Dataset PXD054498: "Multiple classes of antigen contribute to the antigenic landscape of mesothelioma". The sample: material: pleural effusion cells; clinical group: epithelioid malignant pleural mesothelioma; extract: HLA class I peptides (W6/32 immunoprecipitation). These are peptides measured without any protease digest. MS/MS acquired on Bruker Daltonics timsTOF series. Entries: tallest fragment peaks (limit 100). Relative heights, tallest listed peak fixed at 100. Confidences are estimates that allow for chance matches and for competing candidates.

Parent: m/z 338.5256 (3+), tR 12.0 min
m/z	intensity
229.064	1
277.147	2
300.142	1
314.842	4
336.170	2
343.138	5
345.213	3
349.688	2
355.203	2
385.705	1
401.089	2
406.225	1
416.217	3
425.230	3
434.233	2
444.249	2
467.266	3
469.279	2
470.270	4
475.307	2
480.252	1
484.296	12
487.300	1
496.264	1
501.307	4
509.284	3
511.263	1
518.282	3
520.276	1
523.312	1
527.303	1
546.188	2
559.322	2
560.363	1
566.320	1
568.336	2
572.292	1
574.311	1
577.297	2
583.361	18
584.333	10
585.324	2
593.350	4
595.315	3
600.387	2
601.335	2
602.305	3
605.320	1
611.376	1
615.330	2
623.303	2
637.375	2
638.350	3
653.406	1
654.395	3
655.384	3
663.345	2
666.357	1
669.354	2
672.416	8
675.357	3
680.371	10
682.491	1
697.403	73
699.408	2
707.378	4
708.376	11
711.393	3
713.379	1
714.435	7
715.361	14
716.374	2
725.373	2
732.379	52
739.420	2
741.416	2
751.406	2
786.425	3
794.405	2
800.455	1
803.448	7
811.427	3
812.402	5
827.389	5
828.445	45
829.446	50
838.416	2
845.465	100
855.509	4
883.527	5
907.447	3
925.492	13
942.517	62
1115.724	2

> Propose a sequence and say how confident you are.
APMNVRRGL
Estimated probability: 99%

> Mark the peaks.
- 845.465: y7
- 697.403: y6-NH3
- 942.517: y8
- 828.445: y7-NH3
- 583.361: y5-NH3
- 925.492: y8-NH3
- 484.296: y4-NH3
- 714.435: y6
- 343.138: PMN internal
- 501.307: y4
- 314.842: y8+++
- 345.213: y3
- 669.354: b6
- 600.387: y5
- 300.142: b3